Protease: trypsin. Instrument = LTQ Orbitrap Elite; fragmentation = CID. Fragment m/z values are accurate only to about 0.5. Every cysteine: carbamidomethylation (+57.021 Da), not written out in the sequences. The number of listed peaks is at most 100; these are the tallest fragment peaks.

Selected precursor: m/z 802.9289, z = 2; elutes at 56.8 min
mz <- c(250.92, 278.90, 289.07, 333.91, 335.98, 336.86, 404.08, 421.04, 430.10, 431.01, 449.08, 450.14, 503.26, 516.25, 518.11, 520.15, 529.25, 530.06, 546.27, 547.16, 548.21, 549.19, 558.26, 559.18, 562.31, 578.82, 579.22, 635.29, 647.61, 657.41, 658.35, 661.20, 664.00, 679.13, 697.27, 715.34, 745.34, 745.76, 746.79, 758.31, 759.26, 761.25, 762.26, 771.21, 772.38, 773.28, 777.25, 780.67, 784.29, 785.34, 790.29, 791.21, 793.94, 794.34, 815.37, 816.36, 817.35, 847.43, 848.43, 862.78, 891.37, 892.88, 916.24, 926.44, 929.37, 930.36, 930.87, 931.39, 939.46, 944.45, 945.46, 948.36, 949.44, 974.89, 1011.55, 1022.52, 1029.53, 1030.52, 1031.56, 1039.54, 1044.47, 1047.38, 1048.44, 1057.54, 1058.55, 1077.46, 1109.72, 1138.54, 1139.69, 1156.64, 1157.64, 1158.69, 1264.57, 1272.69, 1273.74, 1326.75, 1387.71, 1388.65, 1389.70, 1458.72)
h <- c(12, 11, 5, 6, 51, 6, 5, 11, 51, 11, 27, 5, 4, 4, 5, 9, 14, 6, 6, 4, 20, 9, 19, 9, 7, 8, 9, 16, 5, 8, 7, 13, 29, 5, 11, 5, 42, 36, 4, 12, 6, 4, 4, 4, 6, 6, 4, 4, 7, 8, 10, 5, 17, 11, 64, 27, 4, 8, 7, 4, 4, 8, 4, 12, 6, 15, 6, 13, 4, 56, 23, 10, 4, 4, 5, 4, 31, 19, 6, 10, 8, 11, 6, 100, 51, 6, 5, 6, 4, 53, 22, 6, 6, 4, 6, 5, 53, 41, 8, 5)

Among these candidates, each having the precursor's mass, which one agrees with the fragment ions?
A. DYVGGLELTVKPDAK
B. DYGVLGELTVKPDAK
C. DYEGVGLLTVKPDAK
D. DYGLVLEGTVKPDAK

D
Matched b and y fragment ions: 14 for A, 19 for B, 14 for C and 26 for D.

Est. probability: 0.99
Peak assignments: y10 = 1057.54, y8 = 815.37, y9 = 944.45, y11 = 1156.64, b13 = 1387.71, b3 = 335.98, y4 = 430.10, y10 M+1 = 1058.55, y14^2 = 745.34, b13 M+1 = 1388.65, b10-H2O = 1029.53, y13^2 = 664.00, y8 M+1 = 816.36, b4 = 449.08, y9 M+1 = 945.46, y11 M+1 = 1157.64, b5 = 548.21, b10-H2O M+1 = 1030.52, y5 = 558.26, precursor-H2O^2 = 793.94, y12^2 = 635.29, b9-H2O = 930.36, y10^2 = 529.25, b6 = 661.20, y7 = 758.31, y9-H2O = 926.44, a2 = 250.92, y4 M+1 = 431.01, b2 = 278.90, b10 = 1047.38, b9 = 948.36, b7 = 790.29, y10-H2O = 1039.54, a5 or y10-H2O^2 = 520.15, y5 M+1 = 559.18, b5 M+1 = 549.19, y11^2 = 578.82, b8 = 847.43, y6 = 657.41, y7 M+1 = 759.26, b10 M+1 = 1048.44, y11-H2O = 1138.54, b7-H2O = 772.38, b7 M+1 = 791.21, y13 = 1326.75, b14 = 1458.72, b4 M+1 = 450.14, b12 = 1272.69, y11-H2O M+1 = 1139.69, b9 M+1 = 949.44